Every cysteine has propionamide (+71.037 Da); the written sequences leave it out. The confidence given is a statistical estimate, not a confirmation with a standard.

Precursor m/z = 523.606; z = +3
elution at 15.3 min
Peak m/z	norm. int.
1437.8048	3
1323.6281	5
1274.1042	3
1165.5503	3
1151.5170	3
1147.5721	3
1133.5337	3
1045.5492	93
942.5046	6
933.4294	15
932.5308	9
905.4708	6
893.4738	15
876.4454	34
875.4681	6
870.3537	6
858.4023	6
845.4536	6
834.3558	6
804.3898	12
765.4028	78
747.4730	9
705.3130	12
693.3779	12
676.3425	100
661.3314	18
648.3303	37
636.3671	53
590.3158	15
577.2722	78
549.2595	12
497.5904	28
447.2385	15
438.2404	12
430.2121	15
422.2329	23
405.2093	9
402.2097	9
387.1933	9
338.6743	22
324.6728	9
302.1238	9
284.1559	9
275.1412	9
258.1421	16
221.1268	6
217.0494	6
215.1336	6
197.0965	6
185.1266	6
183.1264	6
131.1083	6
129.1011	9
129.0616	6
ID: GRSEFVQEITFQK
Confidence: 99%
PTMs: none
Formula: C70H109N19O22
Bonds covered: 6 of 12
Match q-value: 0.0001
Stretches of unproven order: G1-E4, I9-T10, F11-K13
Peak labels: y1-H2O at 129.1011 | y2-NH3 at 258.1421 | b6++ at 338.6743 | a4 at 402.2097 | y3-NH3 at 405.2093 | y3 at 422.2329 | b4 at 430.2121 | y7-H2O++ at 438.2404 | y7++ at 447.2385 | b5 at 577.2722 | y5 at 636.3671 | b6 at 676.3425 | y6 at 765.4028 | b7 at 804.3898 | y7-H2O at 875.4681 | y7-NH3 at 876.4454 | y7 at 893.4738 | b8 at 933.4294 | b10 at 1147.5721

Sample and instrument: Derived from Dicentrarchus labrax. Myofibrillar (Tris/DTT/SDS) or sarcoplasmic (Tris) muscle extracts, acrylamide alkylation, short-GeLC in-gel trypsin digestion, C18 cleanup; nanoLC ChromXP C18 45 min gradient, TripleTOF 5600, IDA library of pooled mixture then SWATH per pool. Conditions of this sample: run type: pooled QC. The digestion used trypsin. Instrument used: TripleTOF 5600.